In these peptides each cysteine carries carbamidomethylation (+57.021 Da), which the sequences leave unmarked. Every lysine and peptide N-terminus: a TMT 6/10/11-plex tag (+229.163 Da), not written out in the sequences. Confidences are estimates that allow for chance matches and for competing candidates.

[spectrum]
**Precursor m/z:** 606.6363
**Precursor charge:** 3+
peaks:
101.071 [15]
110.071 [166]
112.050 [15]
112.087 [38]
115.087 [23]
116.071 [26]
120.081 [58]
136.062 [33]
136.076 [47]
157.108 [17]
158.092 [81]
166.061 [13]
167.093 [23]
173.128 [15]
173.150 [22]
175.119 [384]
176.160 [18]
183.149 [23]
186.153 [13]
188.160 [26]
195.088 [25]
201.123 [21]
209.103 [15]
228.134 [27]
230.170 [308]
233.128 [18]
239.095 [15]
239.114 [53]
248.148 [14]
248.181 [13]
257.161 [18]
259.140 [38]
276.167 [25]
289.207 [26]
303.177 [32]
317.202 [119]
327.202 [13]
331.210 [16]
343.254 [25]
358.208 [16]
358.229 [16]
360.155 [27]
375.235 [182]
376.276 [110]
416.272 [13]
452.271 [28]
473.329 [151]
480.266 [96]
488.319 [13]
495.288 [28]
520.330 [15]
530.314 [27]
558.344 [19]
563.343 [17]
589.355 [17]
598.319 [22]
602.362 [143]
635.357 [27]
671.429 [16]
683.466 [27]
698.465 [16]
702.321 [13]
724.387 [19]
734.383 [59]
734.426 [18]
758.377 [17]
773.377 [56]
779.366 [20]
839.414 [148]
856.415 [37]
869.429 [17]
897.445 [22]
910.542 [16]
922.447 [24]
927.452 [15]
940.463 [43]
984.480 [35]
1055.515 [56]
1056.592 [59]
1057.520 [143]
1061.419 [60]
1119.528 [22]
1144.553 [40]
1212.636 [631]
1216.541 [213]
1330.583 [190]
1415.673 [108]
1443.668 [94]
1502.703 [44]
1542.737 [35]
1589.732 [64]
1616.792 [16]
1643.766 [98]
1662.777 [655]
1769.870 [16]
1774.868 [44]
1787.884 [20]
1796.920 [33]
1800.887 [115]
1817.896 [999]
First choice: SVGGSGGGSFGDNLVTR with a sodium ion in place of a proton (+21.982 Da); the site is not settled
Reliability: 90%
Protein match: Prelamin-A/C (LMNA, P02545)
Protein's organism: Homo sapiens
Peak identities:
mz,ion
175.119,y1
276.167,y2
375.235,y3
488.319,y4
602.362,y5
317.202,b1
416.272,b2
530.314,b4
1216.541,b12
1330.583,b13
1443.668,b14
1542.737,b15
157.108,y1-H2O
158.092,y1-NH3
259.140,y2-NH3
358.208,y3-NH3
779.366,y7-NH3
289.207,a1
1415.673,a14
1817.896,parent
327.202,internal NLV
112.087,imm. R-NH3
120.081,imm. F
230.170,intact tag

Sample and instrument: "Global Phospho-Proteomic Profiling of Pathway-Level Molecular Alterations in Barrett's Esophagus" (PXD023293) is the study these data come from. Sample species: Homo sapiens. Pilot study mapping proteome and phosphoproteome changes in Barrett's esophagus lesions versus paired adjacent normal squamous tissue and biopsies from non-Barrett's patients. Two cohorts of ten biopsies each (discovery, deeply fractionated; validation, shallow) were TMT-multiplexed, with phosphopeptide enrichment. The sample: material: esophageal biopsy; multiplexed: Barrett's esophagus, paired adjacent normal and non-Barrett's control biopsies. The proteins were cleaved with trypsin. The instrument used was Q Exactive HF-X. Fragment peaks have been charge-reduced to 1+ wherever their charge could be determined.